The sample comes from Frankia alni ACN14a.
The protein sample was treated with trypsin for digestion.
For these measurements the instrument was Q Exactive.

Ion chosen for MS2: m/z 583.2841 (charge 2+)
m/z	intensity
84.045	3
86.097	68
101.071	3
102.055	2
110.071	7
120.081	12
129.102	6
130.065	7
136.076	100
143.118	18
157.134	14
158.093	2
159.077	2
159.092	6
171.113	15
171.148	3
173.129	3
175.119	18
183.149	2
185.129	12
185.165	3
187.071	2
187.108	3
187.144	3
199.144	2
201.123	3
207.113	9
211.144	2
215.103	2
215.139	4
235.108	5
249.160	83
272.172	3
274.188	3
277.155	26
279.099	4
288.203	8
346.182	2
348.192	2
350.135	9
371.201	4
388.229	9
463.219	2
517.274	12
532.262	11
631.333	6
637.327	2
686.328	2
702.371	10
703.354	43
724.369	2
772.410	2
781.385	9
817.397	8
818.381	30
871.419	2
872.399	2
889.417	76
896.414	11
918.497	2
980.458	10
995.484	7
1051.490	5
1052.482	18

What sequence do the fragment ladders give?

The precursor ion at m/z 583.2841 carries charge 2+, so its neutral mass is 1164.554 Da.

From a start of water plus a proton (19.018), the y ions read from the C-terminal end:
y1 175.119: +156.101 = R
y2 274.188: +99.069 = V
y3 388.229: +114.041 = N
y4 517.274: +129.045 = E
y5 703.354: +186.080 = W
y6 818.381: +115.027 = D
y7 889.417: +71.036 = A
y8 1052.482: +163.065 = Y
Intact peptide (MH+) less the final y ion: 113.08 = L/I

From the N-terminus, the b series, with one proton (1.007) as its origin:
b2 277.155: +276.148 = a gap that fits L/I + Y (order open)
b3 348.192: +71.037 = A
b4 463.219: +115.027 = D

Peptide matched to the spectrum: LYADWENVR, computed mass 1164.556 Da. Caveat: nothing in these steps tells L from I.

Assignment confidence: confident
Identified fragments: 175.119 [y1]; 274.188 [y2]; 388.229 [y3]; 517.274 [y4]; 703.354 [y5]; 818.381 [y6]; 889.417 [y7]; 1052.482 [y8]; 277.155 [b2]; 348.192 [b3]; 463.219 [b4]; 158.093 [y1-NH3]; 371.201 [y3-NH3]; 686.328 [y5-NH3]; 249.160 [a2]; 159.077 [internal AD-CO]; 187.071 [internal AD]; 207.113 [internal YA-CO]; 235.108 [internal YA]; 350.135 [internal YAD]; 84.045 [Imm-E-H2O]; 86.097 [Imm-L/I]; 102.055 [Imm-E]; 136.076 [Imm-Y]; 159.092 [Imm-W]